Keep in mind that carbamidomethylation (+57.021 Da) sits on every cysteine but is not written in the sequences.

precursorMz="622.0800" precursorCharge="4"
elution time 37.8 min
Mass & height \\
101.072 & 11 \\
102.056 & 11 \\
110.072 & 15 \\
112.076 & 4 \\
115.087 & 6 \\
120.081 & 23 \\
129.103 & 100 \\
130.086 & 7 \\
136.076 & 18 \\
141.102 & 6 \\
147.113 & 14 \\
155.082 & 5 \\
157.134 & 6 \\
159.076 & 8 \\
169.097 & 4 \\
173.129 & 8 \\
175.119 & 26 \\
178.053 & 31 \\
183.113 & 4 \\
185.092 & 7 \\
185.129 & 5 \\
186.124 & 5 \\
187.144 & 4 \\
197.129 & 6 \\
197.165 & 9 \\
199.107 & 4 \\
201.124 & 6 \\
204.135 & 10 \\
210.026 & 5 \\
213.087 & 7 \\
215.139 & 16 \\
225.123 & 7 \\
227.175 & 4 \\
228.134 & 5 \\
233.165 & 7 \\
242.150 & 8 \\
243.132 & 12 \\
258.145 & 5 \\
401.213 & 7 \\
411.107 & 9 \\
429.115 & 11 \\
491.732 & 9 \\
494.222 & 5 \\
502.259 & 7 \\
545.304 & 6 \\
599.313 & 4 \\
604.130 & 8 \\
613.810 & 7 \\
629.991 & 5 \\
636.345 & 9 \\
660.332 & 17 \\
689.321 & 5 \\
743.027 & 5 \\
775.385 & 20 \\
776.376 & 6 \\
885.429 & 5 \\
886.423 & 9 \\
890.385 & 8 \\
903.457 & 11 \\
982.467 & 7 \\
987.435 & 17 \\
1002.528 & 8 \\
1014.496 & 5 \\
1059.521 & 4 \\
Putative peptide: KIQNDAGVRIQFKPDDGTTPER
Certainty: 90%
Chemical formula: C106H173N33O36
Bond coverage: 7 of 21
Protein match: Far upstream element-binding protein 1 (FUBP1, Q96AE4)
Protein's organism: Homo sapiens
Neutral mass: 2484.291 Da
Order not shown by the fragments: K1-D5, A6-K13, G17-T18, P20-E21
Ions assigned:
Imm-Q	101.072
Imm-E	102.056
Imm-F	120.081
y1	175.119
y3	401.213
y9++	494.222
y4	502.259
b5	599.313
y6	660.332
y8	890.385
y9	987.435

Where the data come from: Material from Homo sapiens was analysed. Experimental condition: material: peripheral blood mononuclear cells; treatment: inflammatory stimulation; extract: cytoplasmic protein fraction; method: Q Exactive, shotgun LC-MS/MS. For digestion, trypsin was used. The method of fragmentation was HCD.